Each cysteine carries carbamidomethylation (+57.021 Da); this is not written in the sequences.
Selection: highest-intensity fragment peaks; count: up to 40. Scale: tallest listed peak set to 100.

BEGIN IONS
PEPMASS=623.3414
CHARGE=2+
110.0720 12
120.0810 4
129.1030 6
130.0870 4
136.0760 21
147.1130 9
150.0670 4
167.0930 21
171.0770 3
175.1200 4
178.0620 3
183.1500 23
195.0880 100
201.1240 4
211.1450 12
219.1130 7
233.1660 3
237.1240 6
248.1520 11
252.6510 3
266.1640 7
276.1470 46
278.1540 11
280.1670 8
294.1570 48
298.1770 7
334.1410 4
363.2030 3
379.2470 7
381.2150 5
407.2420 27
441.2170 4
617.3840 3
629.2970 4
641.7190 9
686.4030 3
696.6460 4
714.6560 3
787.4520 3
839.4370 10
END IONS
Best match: HGVIPLSTYMK
P(correct): 99%
Lower-ranked matches: none close
Mods: none
Precursor mass error: +7.6 ppm
Matched intensity: 85%
Backbone bonds with an ion: 8 of 10
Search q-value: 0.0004
Protein match: Large ribosomal subunit protein eL21 (MGAL_10B025907, A0A8B6DM16)
Organism: Mytilus galloprovincialis
Neutral mass: 1244.668 Da
Annotation:
110.07,imm H
129.10,y1-H2O
130.09,y1-NH3
136.08,imm Y
147.11,y1
167.09,a2
183.15,int IP-CO
195.09,b2
201.12,int LS
211.15,int IP
252.65,b5 2+
266.16,a3
276.15,b3-H2O
278.15,y2
280.17,int PLS-H2O
294.16,b3
298.18,int PLS
379.25,a4
407.24,b4
441.22,y3
617.38,b6
629.30,y5
686.40,b7-H2O
787.45,b8-H2O
839.44,y7

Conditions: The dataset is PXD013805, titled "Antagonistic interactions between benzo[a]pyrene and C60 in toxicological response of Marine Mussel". This one is from Mytilus galloprovincialis. Sample details: material: digestive gland. Peptides were produced with trypsin as the protease. Which instrument? LTQ Orbitrap Velos.